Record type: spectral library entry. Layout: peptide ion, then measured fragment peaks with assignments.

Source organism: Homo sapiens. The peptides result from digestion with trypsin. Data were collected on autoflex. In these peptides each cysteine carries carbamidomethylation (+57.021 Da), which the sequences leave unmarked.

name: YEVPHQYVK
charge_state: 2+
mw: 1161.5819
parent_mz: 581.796
mz: [771.414, 597.308, 598.302, 674.359, 265.120, 625.303, 294.115, 435.741, 782.428, 573.289, 293.108, 870.475, 381.139, 552.275, 510.743, 710.382, 1062.525, 537.300, 754.344, 452.177, 361.171, 573.278, 731.348, 311.127, 299.656, 573.304, 440.734, 335.129, 719.349, 738.332, 565.275, 457.176, 724.375, 733.362, 363.173, 267.122, 638.367, 639.324, 446.262, 472.221]
ab: [100, 56, 29, 24, 22, 16, 14, 13, 13, 12, 12, 12, 12, 11, 10, 10, 10, 9, 9, 9, 9, 9, 9, 8, 8, 8, 8, 8, 8, 8, 8, 8, 7, 7, 7, 7, 7, 7, 7, 6]
label: ["y6", null, null, "y5", "a2", "int PHQYV", null, "y7++", null, "precursor-NH3++", "b2", "y7", null, null, null, null, null, "y4", "b6", null, null, null, null, null, null, null, null, null, null, null, null, null, null, null, "int PHQ", null, null, null, null, null]
How sure: confident